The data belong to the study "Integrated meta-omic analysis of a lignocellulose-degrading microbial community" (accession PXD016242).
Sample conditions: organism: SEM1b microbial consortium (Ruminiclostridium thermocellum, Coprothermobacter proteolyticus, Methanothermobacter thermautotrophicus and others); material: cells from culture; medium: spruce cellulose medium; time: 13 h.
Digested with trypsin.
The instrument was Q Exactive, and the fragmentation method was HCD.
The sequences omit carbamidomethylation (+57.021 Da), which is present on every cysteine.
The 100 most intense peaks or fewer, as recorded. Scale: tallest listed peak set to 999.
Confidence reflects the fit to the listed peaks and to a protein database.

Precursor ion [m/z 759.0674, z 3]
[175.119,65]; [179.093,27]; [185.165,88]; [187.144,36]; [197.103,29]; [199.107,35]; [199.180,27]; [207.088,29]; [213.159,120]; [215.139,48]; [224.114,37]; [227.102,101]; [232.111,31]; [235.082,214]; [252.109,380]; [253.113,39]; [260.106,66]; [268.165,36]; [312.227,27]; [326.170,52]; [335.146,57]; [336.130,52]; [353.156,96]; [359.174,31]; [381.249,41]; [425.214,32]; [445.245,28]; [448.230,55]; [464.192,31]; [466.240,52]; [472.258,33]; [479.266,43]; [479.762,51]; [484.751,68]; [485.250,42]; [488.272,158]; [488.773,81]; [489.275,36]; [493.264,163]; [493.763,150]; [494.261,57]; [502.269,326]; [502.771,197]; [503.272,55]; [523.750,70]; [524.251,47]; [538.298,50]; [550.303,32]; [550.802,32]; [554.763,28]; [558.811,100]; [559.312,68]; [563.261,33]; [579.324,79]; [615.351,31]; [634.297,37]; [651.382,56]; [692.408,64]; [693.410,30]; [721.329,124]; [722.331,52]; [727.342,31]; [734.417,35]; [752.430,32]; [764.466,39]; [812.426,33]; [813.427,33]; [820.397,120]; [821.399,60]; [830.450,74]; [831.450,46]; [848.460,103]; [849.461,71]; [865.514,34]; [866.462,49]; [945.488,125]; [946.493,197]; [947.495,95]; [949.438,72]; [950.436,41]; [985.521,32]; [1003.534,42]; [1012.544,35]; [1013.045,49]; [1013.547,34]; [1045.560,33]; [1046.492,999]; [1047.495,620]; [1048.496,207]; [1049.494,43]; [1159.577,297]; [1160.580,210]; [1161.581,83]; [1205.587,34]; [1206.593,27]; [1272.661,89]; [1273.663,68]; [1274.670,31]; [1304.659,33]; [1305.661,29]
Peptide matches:
- NHTIILSSHILPEVSAVCER (confident)
Intensity explained: 76%
Cleavages seen: 15 of 19
Stretches of unproven order: N1-H2, S7-H9, C18-E19
Annotation:
y1 175.119
TI-CO internal 187.144
PE-CO internal 199.107
TI internal 215.139
a2 224.114
PE internal 227.102
VC-CO internal 232.111
b2-NH3 235.082
b2 252.109
b2 13C 253.113
VC internal 260.106
PEV internal 326.170
b3-H2O 335.146
b3-NH3 336.130
b3 353.156
LSSH internal 425.214
b4-H2O 448.230
y3 464.192
b4 466.240
b9-H2O++ 493.264
b9-H2O++ 13C 493.763
b9-H2O++ 13C2 494.261
b9++ 502.269
b9++ 13C 502.771
b9++ 13C2 503.272
y9++ 523.750
y9++ 13C 524.251
b10-NH3++ 550.303
b10-NH3++ 13C 550.802
b10++ 558.811
b10++ 13C 559.312
y4 563.261
b5 579.324
b11++ 615.351
y5 634.297
b6 692.408
b6 13C 693.410
y6 721.329
y6 13C 722.331
y7 820.397
y7 13C 821.399
b8-H2O 848.460
b8-H2O 13C 849.461
y8 949.438
y8 13C 950.436
b9-H2O 985.521
b9 1003.534
y18++ 1012.544
y18++ 13C 1013.045
y18++ 13C2 1013.547
y9 1046.492
y9 13C 1047.495
y9 13C2 1048.496
y9 13C3 1049.494
y10 1159.577
y10 13C 1160.580
y10 13C2 1161.581
y11 1272.661
y11 13C 1273.663
y11 13C2 1274.670